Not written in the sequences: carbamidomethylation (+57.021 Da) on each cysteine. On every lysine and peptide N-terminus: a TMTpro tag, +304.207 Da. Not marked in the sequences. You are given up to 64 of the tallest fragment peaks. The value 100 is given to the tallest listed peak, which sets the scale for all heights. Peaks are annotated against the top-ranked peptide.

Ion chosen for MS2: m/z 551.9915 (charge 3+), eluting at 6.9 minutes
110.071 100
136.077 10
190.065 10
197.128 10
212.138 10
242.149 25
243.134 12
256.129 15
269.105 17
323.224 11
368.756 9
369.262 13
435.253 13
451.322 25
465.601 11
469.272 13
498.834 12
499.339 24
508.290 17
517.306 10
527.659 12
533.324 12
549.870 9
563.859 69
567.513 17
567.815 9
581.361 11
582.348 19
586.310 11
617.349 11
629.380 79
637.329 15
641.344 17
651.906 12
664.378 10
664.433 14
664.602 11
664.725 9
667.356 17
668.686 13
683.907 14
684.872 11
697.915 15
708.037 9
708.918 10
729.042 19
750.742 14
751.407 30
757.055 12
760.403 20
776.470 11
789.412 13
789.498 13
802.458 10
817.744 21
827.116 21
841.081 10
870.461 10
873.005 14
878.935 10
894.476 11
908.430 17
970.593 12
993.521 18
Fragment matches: 369.262 = b1^2+ +K, 499.339 = b3^2+ +FL, 563.859 = b4^2+ +E, 629.380 = b5^2+ +M, 697.915 = b6^2+ +H, 242.149 = y2-H2O, 243.134 = y2-NH3, 110.071 = imm. H
Candidate peptides:
#1 KFLEMHQL | high, 95%
Mods: only the fixed ones; Chemical formula: C64[13C]14H126N14[15N]4O18S; Matched intensity: 31%; Backbone bonds with an ion: 5 of 7; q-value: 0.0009; Organism: Homo sapiens; Residues the ladder does not order: F2-L3, Q7-L8

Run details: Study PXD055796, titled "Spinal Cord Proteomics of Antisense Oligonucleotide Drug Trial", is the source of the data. This one is from Homo sapiens. Protein cleavage by trypsin. Spectra from Orbitrap Astral, fragmentation method HCD.